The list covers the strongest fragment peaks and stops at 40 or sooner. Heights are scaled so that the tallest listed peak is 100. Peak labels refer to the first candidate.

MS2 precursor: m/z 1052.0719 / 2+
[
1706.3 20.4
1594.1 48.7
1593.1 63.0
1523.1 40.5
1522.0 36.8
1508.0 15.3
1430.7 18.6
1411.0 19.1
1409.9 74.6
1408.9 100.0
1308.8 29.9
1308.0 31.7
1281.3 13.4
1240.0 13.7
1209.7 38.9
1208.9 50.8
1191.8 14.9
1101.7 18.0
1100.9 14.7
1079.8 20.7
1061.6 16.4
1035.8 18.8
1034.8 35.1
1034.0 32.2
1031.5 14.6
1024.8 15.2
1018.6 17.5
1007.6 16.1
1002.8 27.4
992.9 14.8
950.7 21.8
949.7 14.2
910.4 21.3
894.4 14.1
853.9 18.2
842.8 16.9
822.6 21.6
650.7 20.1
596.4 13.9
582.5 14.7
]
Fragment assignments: 650.7: y5, 822.6: y7, 950.7: y8, 1079.8: y9, 1208.9: y10, 1308.0: y11, 1408.9: y12, 1522.0: y13, 1593.1: y14, 1706.3: y15, 853.9: y15++, 910.4: y16++, 1002.8: y18++, 582.5: b6, 1024.8: b10, 1191.8: y10-NH3, 1209.7: y10 M+1, 1308.8: y11 M+1, 1409.9: y12 M+1, 1523.1: y13 M+1, 1594.1: y14 M+1
Call: VGQIIAITVEEQGDIDKFK, 99%
Mods: none; Precursor error: +1.6 ppm; Matched intensity: 68%; Bonds covered: 12 of 18; Taxon: Selaginella moellendorffii; Order not shown by the fragments: G2-Q3, G13-D14, I15-K19

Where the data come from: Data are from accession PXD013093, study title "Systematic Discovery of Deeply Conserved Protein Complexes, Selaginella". The analysed material came from Selaginella moellendorffii. Recorded for this sample: run type: fraction series; material: green tissue; extract: native protein extract, size exclusion chromatography; fraction: SEC fraction 05. Protease for the digest: trypsin. Mass spectrometer used: Orbitrap Fusion Lumos. Fragment m/z values are accurate only to about 0.5.